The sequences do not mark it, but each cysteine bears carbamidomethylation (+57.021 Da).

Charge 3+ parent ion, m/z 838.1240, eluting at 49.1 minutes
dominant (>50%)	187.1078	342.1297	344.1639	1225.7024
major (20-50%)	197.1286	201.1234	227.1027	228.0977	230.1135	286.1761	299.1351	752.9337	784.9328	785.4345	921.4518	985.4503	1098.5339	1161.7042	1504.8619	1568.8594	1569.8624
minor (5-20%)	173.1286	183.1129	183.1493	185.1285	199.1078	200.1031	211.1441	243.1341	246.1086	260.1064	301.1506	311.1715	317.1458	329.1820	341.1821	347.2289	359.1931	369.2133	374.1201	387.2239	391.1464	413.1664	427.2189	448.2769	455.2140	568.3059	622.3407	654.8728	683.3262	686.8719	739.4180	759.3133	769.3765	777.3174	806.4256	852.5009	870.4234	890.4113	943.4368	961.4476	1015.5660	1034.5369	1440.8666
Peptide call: SVVTQASSAIPVM(ox)PLYIAM(ox)VFKK
P(correct): 90%
Mods: oxidation on M13 and oxidation on M19
Formula: C115H190N26O32S2
Theoretical neutral mass: 2511.3481 Da
Error: +0.8 ppm
Backbone bonds with an ion: 9 of 22
From protein: Enoyl-[acyl-carrier-protein] reductase [NADH] (fabV, B6EHQ2)
Taxon: Aliivibrio salmonicida
Stretches of unproven order: S1-V2, Q5-I10, P11-V12, P14-L15, A18-K23
Annotated peaks: 739.4180 is y6, 852.5009 is y7, 1015.5660 is y8, 1225.7024 is y10, 686.8719 is y11 2+, 1568.8594 is y13, 784.9328 is y13 2+, 187.1078 is b2, 286.1761 is b3, 387.2239 is b4, 1161.7042 is y10-CH4SO, 654.8728 is y11-CH4SO 2+, 1504.8619 is y13-CH4SO, 752.9337 is y13-CH4SO 2+, 369.2133 is b4-H2O, 568.3059 is b6-H2O, 228.0977 is int(ASS-H2O), 246.1086 is int(ASS), 301.1506 is int(TQA), 311.1715 is int(VTQ-H2O), 317.1458 is int(ASSA), 329.1820 is int(VTQ), 344.1639 is int(PVM(ox)), 359.1931 is int(SSAI), 785.4345 is y13 2+ iso1, 1569.8624 is y13 iso1
Further peaks fit a co-eluting peptide: QMMIESGIAPEDLLDTM(ox)SSTTVK, 3+, precursor 838.40. Ions: 260.1064 is b2, 347.2289 is y3, 391.1464 is b3, 448.2769 is y4, 622.3407 is y6, 769.3765 is y7, 870.4234 is y8, 890.4113 is b8, 961.4476 is b9, 985.4503 is y9, 1098.5339 is y10

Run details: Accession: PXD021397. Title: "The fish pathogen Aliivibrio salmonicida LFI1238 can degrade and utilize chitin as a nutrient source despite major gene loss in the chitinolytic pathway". The sample was prepared from Aliivibrio salmonicida LFI1238. Sample details: strain: LFI1238; medium: minimal medium with 1% beta-chitin as sole carbon source; time: mid-exponential phase. The protease used was trypsin. Instrument = Q Exactive; fragmentation = HCD.